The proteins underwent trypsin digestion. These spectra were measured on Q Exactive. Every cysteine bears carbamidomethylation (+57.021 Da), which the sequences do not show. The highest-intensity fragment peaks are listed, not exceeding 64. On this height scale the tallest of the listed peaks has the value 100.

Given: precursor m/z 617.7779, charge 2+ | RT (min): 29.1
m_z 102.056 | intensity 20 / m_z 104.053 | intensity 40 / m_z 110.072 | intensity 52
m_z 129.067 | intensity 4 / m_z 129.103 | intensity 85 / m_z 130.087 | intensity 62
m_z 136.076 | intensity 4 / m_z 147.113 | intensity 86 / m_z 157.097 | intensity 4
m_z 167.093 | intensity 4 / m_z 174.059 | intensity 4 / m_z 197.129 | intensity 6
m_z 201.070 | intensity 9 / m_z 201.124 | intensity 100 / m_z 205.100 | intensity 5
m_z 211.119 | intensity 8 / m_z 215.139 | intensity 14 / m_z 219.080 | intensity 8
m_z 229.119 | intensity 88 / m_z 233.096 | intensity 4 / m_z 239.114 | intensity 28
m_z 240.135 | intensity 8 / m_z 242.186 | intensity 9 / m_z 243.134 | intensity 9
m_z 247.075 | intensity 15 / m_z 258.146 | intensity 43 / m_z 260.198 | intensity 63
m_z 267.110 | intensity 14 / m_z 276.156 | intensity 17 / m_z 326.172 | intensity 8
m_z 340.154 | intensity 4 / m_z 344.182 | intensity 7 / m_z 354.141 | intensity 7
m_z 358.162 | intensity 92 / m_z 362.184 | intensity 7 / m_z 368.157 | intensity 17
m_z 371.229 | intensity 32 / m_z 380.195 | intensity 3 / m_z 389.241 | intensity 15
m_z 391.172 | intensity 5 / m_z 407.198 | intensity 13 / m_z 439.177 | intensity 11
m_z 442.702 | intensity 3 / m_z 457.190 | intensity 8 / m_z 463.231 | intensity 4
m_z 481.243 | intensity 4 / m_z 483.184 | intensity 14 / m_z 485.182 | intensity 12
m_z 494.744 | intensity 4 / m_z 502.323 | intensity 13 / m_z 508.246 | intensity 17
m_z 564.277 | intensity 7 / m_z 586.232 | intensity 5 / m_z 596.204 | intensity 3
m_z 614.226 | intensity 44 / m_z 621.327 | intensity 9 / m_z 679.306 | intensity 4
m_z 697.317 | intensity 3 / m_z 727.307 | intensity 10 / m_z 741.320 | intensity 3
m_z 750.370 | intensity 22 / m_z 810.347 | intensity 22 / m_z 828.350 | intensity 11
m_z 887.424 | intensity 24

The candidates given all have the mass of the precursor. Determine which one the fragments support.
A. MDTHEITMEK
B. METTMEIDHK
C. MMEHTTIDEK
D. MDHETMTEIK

A, namely MDTHEITMEK. Counting the matched b and y ions gives 13 for A, 1 for B, 2 for C and 7 for D.

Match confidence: firm, 99%
Fragment assignments:
147.11,y1
276.16,y2
407.20,y3
508.25,y4
621.33,y5
750.37,y6
887.42,y7
494.74,y8^2
247.08,b2
485.18,b4
614.23,b5
727.31,b6
828.35,b7
129.10,y1-18
130.09,y1-17
258.15,y2-18
810.35,b7-18
219.08,a2
457.19,a4
586.23,a5
197.13,int IT-18
205.10,int TM-28
211.12,int TH-28
215.14,int IT
233.10,int TM
239.11,int TH
243.13,int EI
267.11,int HE
326.17,int EIT-18
344.18,int EIT
354.14,int DTH
362.18,int HEI-18
368.16,int THE
380.20,int HEI
481.24,int THEI
483.18,int DTHE
102.06,E immonium
104.05,M immonium
110.07,H immonium